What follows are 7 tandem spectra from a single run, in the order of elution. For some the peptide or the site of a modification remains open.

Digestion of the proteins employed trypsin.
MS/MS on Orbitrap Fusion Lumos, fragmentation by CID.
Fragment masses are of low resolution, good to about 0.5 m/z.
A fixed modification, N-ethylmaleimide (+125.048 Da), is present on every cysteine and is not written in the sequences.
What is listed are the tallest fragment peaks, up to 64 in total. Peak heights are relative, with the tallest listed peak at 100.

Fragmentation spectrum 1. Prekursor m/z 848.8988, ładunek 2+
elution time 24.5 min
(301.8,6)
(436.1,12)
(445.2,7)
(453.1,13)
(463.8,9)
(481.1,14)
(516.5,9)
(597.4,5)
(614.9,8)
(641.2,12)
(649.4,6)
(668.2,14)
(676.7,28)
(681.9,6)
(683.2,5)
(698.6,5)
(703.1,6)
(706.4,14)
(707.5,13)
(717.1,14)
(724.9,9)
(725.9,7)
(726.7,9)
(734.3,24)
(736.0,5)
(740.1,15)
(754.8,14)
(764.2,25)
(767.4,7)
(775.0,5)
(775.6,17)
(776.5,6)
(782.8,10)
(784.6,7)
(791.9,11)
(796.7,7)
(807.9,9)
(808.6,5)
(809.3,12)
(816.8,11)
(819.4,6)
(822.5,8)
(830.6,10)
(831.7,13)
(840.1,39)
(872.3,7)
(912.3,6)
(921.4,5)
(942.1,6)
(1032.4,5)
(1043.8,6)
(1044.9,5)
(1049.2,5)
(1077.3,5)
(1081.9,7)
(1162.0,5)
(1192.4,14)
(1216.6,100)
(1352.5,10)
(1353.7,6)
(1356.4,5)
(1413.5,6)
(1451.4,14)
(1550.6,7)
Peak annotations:
y_11: 1216.6
y_13^2+: 734.3
y_14^2+: 791.9
b_4: 481.1
b_6: 649.4
b_11^2+: 641.2
b_12: 1352.5
b_13: 1451.4
b_14: 1550.6
y_14-H2O^2+: 782.8
b_10-H2O: 1077.3
a_4: 453.1
prec-H2O^2+: 840.1
Candidate: NDNHPASEETWAVVK
Posterior probability: 98%
Competing matches: n/a
Modifications: none | Explained intensity: 37%

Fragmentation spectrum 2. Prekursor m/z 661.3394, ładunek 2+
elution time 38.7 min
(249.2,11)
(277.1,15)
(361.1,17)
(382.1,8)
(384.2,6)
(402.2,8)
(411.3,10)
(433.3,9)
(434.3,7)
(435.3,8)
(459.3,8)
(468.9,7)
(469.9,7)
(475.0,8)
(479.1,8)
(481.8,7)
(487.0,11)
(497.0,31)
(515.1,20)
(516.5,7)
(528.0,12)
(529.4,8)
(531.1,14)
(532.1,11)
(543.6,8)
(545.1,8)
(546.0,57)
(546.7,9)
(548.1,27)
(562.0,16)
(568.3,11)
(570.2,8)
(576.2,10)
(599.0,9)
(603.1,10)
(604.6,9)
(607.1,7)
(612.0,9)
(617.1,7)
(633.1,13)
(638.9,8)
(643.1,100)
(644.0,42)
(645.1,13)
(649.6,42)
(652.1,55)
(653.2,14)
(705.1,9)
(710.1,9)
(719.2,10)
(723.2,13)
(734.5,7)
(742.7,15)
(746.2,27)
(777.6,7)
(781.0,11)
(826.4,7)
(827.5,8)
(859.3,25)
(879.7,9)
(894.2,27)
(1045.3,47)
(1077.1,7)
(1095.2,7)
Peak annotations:
y_5: 531.1
y_7: 746.2
y_8: 859.3
y_10: 1045.3
b_5: 576.2
a_5: 548.1
prec-H2O^2+: 652.1
Candidate: YLGELTNAGVER
Posterior probability: 50%
Competing matches: another sequence or form [50%]

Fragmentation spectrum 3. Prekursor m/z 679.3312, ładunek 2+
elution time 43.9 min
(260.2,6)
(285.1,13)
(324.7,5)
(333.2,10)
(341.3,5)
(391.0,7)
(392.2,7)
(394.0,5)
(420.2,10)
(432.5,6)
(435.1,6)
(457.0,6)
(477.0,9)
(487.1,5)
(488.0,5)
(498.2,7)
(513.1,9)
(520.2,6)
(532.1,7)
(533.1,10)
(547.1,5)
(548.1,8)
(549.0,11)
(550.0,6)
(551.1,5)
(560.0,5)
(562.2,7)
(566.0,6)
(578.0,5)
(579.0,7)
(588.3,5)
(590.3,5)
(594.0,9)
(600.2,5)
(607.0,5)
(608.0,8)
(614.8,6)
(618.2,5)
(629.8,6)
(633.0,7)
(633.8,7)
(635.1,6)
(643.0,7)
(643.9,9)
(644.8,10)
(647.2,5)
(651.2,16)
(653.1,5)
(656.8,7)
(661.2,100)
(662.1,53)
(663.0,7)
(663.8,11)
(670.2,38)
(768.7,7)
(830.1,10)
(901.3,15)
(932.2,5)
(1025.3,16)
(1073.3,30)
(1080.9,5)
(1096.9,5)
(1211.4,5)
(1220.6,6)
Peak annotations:
y_2: 333.2
y_7: 830.1
y_8: 901.3
y_10: 1073.3
b_2: 285.1
b_4: 457.0
b_10: 1025.3
b_10^2+: 513.1
b_11: 1211.4
b_6-H2O: 607.0
prec-H2O^2+: 670.2
Candidate: HFGDAPASLEWK
Posterior probability: 75%
Competing matches: another sequence or form [25%]

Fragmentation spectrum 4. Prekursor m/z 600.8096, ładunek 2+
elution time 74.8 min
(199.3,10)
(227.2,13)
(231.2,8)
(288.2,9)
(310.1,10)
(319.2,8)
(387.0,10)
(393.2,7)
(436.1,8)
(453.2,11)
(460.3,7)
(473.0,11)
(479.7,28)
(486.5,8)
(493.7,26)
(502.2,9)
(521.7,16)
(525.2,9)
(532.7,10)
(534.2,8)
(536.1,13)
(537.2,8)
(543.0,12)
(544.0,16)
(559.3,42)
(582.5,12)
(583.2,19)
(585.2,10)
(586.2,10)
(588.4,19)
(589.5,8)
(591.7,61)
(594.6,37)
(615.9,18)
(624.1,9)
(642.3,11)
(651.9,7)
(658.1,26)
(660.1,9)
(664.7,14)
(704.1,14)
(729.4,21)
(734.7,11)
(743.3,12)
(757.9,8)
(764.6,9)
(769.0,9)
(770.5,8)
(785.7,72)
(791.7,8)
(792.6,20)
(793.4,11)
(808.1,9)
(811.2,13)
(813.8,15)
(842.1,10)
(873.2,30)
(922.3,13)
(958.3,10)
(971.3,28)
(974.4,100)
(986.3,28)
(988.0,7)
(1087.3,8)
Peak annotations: none
Candidate: unknown

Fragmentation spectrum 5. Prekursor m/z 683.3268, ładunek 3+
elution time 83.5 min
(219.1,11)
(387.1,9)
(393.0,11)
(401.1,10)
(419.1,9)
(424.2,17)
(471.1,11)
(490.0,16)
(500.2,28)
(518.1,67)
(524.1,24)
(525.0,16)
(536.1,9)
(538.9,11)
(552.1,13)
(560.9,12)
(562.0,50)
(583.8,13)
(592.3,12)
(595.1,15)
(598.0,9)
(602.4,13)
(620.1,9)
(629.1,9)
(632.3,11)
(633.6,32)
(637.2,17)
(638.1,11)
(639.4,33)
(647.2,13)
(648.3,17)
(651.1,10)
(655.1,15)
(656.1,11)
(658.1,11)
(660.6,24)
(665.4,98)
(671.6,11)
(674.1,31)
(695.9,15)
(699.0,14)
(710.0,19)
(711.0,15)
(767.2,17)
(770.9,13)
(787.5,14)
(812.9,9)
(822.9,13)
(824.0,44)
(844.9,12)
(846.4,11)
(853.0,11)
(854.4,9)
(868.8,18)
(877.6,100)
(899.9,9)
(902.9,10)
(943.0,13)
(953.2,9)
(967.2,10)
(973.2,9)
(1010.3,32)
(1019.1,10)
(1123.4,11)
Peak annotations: none
Candidate: not identified

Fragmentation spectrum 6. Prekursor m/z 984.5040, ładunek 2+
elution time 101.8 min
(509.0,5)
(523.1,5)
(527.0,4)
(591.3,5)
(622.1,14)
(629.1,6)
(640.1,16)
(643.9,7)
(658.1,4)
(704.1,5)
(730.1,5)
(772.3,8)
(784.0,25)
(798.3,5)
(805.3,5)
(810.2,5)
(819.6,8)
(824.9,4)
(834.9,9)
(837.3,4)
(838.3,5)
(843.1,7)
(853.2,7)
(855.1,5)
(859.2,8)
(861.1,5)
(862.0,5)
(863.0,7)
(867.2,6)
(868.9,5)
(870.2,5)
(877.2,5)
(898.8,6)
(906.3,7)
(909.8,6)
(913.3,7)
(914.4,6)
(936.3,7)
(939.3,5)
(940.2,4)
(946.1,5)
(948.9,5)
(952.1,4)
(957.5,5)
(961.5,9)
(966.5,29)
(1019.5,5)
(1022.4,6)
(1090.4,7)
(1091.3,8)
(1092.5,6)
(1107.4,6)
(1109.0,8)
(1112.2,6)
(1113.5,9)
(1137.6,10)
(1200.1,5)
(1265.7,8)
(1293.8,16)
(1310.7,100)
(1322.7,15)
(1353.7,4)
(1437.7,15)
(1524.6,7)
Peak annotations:
y_7: 772.3
y_8: 859.2
y_10: 1137.6
y_12: 1265.7
y_13: 1322.7
y_14: 1437.7
b_11-H2O: 1091.3
Candidate: VGNFIDGGADYSGTLQILK
Posterior probability: 90%
Competing matches: n/a
Modifications: none | Explained intensity: 13%

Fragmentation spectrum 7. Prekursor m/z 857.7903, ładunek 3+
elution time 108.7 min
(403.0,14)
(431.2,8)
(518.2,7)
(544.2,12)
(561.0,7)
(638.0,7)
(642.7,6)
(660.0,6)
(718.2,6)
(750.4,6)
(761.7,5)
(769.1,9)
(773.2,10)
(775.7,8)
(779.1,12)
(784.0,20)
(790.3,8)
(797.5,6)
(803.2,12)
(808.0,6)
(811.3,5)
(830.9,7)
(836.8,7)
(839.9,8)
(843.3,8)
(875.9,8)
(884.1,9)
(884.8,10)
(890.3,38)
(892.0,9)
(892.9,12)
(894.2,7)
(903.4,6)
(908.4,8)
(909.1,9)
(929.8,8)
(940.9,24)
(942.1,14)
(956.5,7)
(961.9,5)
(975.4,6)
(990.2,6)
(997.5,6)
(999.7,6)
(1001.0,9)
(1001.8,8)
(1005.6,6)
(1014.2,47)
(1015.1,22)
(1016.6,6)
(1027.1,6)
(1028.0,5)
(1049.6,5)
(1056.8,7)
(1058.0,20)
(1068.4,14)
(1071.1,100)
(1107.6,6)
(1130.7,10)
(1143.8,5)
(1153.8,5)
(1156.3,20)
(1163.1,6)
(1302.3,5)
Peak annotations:
y_7: 773.2
y_14^2+: 784.0
y_16^2+: 890.3
y_17^2+: 940.9
y_19^2+: 1071.1
y_21^2+: 1156.3
b_4: 431.2
b_5: 544.2
b_14^2+: 779.1
b_15^2+: 843.3
b_17^2+: 956.5
y_9-NH3: 997.5
a_4: 403.0
y_18^2+ or y_9: 1014.2
Candidate: YPGIIFTPDREPGNQILEVSGLR
Posterior probability: 90%
Competing matches: n/a
Modifications: none | Explained intensity: 45%